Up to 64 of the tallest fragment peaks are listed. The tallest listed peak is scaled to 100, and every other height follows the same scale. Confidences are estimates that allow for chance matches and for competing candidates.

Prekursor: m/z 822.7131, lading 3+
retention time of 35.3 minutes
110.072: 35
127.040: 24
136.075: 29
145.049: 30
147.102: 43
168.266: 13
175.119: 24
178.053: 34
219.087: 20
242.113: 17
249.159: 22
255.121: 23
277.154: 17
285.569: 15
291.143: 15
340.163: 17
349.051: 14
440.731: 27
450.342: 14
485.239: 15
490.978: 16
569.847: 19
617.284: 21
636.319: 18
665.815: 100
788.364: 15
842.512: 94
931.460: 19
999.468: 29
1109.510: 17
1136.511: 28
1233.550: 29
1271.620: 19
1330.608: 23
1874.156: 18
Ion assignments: 175.119 y1 +R, 277.154 b2 +YL, 999.468 b10, 1136.511 b11 +H, 1233.550 b12 +P, 617.284 b12++, 1330.608 b13 +P, 665.815 b13++, 249.159 a2, 242.113 internal-PGS, 110.072 Imm-H, 136.075 Imm-Y
Leading candidate: YLEADHGAAAHPPGSAGAGMASGSAGR (0.60); something unlisted (0.40)

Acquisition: Taxon: Chlamydomonas reinhardtii. The protease here was trypsin. Measured on Q Exactive HF (HCD).